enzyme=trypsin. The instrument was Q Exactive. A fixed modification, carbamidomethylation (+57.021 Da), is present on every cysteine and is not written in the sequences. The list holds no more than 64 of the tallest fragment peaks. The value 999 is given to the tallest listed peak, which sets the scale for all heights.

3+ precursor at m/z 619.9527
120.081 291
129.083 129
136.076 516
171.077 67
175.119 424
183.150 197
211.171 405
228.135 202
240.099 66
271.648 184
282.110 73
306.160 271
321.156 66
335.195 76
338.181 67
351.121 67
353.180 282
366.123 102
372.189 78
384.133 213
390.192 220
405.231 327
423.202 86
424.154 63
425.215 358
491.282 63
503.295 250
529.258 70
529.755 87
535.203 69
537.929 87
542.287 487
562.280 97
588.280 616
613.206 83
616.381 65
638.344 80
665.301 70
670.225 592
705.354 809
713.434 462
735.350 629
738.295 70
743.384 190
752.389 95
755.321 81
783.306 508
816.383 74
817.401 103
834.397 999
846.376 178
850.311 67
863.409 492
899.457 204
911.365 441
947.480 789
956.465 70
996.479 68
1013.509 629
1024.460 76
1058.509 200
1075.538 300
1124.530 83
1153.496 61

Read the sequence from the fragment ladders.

The 3+ precursor at m/z 619.9527 corresponds to a neutral mass of 1856.836 Da.

Beginning at water plus a proton (19.018), read the y ions from the C-terminus:
y1 175.119: +156.101 = R
y2 306.160: +131.041 = M
y3 405.231: +99.071 = V
y4 542.287: +137.056 = H
y5 705.354: +163.067 = Y
y6 834.397: +129.043 = E
y7 947.480: +113.083 = L/I
y8 1075.538: +128.058 = Q
Remaining mass between the last y ion and MH+: 782.31 = an unresolved gap

b series (read from the N-terminus; start 1.007, a proton):
b? 384.133: +383.126 = an unresolved gap
b? 613.206: +229.073 = a gap that fits D + N (order open)
b? 670.225: +57.019 = G
b? 783.306: +113.081 = L/I
b? 911.365: +128.059 = Q
b? 1024.460: +113.095 = L/I
b? 1153.496: +129.036 = E

Putting the steps together: [gap 383.126][gap 229.073]GLQLEYHVMR. This is not a full sequence. L = Leu or Ile.

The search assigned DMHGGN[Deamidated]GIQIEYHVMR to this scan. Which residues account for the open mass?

- DMH: calculated 383.126, observed 383.126
- GGN[Deamidated]: calculated 229.070, observed 229.073
Calculated mass 1856.830 Da; observed 1856.836 Da.

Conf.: very likely, 95%
Marked peaks:
175.119  y1
306.160  y2
405.231  y3
542.287  y4
271.648  y4++
705.354  y5
353.180  y5++
834.397  y6
947.480  y7
1075.538  y8
537.929  y14+++
384.133  b3
613.206  b6
670.225  b7
783.306  b8
911.365  b9
1024.460  b10
1153.496  b11
816.383  y6-H2O
1058.509  y8-NH3
529.755  y8-NH3++
366.123  b3-H2O
755.321  a8
136.076  Imm-Y